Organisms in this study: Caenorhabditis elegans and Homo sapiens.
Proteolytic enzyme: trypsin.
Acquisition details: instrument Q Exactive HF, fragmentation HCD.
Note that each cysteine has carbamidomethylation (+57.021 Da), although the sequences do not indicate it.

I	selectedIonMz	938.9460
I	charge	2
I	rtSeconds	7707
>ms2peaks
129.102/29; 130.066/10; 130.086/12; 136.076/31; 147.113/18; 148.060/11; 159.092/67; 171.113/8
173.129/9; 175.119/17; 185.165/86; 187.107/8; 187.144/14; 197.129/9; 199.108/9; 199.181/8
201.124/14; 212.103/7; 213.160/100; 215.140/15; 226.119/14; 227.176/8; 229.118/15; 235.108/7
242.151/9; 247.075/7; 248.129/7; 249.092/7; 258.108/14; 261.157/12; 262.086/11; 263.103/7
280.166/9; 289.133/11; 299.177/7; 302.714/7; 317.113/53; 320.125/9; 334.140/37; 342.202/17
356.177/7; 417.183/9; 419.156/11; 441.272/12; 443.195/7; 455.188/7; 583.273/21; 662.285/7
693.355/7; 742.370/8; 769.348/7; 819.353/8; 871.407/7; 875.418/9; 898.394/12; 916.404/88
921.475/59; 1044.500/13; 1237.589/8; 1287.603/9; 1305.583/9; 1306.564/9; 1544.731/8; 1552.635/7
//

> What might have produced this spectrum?
VLLDMTCKPPGTTEWE
Match confidence: 0.99

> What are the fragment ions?
y_1	148.060
immonium W	159.092
a_2	185.165
LL-CO internal	199.181
LD-CO internal	201.124
b_2	213.160
LL internal	227.176
LD internal	229.118
DM internal	247.075
TC internal	262.086
CK internal	289.133
y_2	334.140
LLD internal	342.202
b_4	441.272
PPGTTE internal	583.273
y_7	819.353
y_8-H2O	898.394
y_8	916.404
y_9	1044.500
y_11	1305.583

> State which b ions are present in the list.
b2 and b4.

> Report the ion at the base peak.
m/z 213.160 represents b_2, namely the first 2 residues (VL), charge 1+.

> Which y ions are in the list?
y1, y2, y7, y8, y9 and y11.

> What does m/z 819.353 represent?
The m/z 819.353 peak is y_7, meaning the last 7 residues (PGTTEWE), charge 1+.